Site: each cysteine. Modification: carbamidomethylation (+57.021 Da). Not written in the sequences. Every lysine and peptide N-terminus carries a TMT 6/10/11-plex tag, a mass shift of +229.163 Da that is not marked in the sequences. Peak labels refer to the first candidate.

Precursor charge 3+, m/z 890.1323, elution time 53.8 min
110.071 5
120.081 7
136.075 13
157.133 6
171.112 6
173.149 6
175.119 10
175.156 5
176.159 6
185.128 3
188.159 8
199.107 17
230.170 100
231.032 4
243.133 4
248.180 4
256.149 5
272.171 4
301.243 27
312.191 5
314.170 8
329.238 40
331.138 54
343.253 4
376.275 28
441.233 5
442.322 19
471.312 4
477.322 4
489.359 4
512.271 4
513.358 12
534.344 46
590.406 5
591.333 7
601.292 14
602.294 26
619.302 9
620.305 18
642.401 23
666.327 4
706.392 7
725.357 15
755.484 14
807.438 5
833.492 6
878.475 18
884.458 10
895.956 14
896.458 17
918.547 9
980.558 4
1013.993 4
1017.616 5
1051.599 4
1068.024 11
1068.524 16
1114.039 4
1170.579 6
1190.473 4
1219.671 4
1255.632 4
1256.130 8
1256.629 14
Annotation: imm(Y) = 136.075, internal LA-CO = 157.133, internal LA = 185.128, intact tag = 230.170, internal EL = 243.133, a1 = 301.243, internal LAE = 314.170, b1 = 329.238, y1 = 376.275, b2 = 442.322, y2 = 477.322, b3 = 513.358, y3 = 534.344, b4 = 642.401, y5 = 706.392, y12 2+ = 725.357, b5 = 755.484, y6 = 807.438, y7 = 878.475, precursor-NH3 3+ = 884.458, b14 2+ = 895.956, b14 2+ iso1 = 896.458, b6 = 918.547, y17 2+ = 1013.993, b7 = 1017.616, b18 2+ = 1068.024, b18 2+ iso1 = 1068.524, y19 2+ = 1114.039, y20 2+ = 1170.579, b9 = 1219.671
Suggested sequence: VLAELYVSDREGNDATGDGTK
Posterior probability: 99%
PTMs: only the fixed ones; Elemental formula: C108[13C]8H188N28[15N]2O41; Calculated mass: 2667.3757 Da; Precursor mass error: -0.2 ppm; Bond coverage: 14 of 20; Protein: Asparagine--tRNA ligase, cytoplasmic (Nars1, Q8BP47); Organism: Mus musculus; Observed mass: 2667.375 Da; Order not shown by the fragments: S8-D9, R10-D14, G17-D18

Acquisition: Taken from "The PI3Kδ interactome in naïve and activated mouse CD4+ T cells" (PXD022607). The sample under study is from Mus musculus. The sample: material: CD4+ T cell blasts; extract: streptavidin affinity purification; mixed: p110δ-AviTag vs control pull-down, unstimulated vs TCR-stimulated. Proteolysis: trypsin. The fragmentation method was HCD, and the measurements were made on Q Exactive Plus.